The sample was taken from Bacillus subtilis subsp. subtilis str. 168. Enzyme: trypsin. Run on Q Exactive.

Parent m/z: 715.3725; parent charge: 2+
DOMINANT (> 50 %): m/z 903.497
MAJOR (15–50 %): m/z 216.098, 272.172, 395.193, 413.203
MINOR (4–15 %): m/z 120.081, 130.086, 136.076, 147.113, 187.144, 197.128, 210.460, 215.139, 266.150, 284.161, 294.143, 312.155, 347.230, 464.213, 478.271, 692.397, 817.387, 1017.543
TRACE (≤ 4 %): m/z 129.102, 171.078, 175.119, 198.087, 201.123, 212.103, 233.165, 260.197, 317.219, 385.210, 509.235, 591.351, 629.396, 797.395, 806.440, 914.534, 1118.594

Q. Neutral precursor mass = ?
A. 1428.730 Da; that is (m/z − 1.00728) times 2.

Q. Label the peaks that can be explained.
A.
m/z 147.113: y1
m/z 260.197: y2
m/z 347.230: y3
m/z 478.271: y4
m/z 591.351: y5
m/z 692.397: y6
m/z 806.440: y7
m/z 903.497: y8
m/z 1017.543: y9
m/z 1118.594: y10
m/z 312.155: b3
m/z 413.203: b4
m/z 129.102: y1-H2O
m/z 130.086: y1-NH3
m/z 294.143: b3-H2O
m/z 395.193: b4-H2O
m/z 509.235: b5-H2O
m/z 171.078: a2
m/z 284.161: a3
m/z 385.210: a4
m/z 187.144: int(IT-CO)
m/z 197.128: int(IT-H2O)
m/z 198.087: int(TN-H2O)
m/z 201.123: int(SI)
m/z 212.103: int(NP)
m/z 215.139: int(IT)
m/z 216.098: int(TN)

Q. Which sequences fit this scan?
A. [Gln->pyro-Glu]-QSITNPNTIMSIK
Match confidence: firm
Other contenders: none

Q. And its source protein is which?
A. Chaperone protein DnaK (dnaK, P17820), residues 56 to 68.

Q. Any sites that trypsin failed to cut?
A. No missed sites.

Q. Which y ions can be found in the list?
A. y1, y2, y3, y4, y5, y6, y7, y8, y9 and y10.